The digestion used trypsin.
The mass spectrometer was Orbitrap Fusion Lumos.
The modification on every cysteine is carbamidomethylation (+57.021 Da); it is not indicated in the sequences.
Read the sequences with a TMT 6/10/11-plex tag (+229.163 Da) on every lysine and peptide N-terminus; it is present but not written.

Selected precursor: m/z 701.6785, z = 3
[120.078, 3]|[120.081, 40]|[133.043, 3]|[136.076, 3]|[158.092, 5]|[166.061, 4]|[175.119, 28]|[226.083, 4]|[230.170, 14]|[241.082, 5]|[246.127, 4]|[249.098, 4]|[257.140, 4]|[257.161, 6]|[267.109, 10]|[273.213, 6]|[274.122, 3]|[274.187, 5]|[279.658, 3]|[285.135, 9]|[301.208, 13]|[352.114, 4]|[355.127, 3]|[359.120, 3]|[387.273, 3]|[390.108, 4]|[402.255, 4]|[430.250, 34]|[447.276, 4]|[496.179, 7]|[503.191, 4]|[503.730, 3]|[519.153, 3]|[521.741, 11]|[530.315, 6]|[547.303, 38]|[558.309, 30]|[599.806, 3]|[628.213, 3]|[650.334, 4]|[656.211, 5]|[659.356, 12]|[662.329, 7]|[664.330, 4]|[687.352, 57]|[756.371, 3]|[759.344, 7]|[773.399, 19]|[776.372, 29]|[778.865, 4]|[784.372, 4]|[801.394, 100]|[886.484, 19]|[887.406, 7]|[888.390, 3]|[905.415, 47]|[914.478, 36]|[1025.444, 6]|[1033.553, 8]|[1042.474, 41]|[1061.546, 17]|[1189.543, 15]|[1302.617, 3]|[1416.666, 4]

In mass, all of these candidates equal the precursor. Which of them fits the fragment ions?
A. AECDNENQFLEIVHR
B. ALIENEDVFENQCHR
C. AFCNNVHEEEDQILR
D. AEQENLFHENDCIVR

Option D. Per candidate, the matched b and y ions number 3 for A, 2 for B, 2 for C and 22 for D.

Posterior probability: 0.99
Assigned peaks:
175.119 y1
274.187 y2
387.273 y3
547.303 y4
662.329 y5
776.372 y6
905.415 y7
1042.474 y8
521.741 y8^2
1189.543 y9
1302.617 y10
1416.666 y11
301.208 b1
430.250 b2
558.309 b3
687.352 b4
801.394 b5
914.478 b6
1061.546 b7
599.806 b8^2
664.330 b9^2
778.865 b11^2
158.092 y1-NH3
257.161 y2-NH3
759.344 y6-NH3
887.406 y7-H2O
888.390 y7-NH3
1025.444 y8-NH3
784.372 b5-NH3
273.213 a1
402.255 a2
530.315 a3
659.356 a4
773.399 a5
886.484 a6
1033.553 a7
246.127 internal CI-CO
249.098 internal HE-H2O
257.140 internal FH-CO
267.109 internal HE
274.122 internal CI
285.135 internal FH
359.120 internal END
390.108 internal NDC
496.179 internal HEND
503.191 internal NDCI
519.153 internal ENDC
120.081 Imm-F
133.043 Imm-C(cam)
230.170 whole tag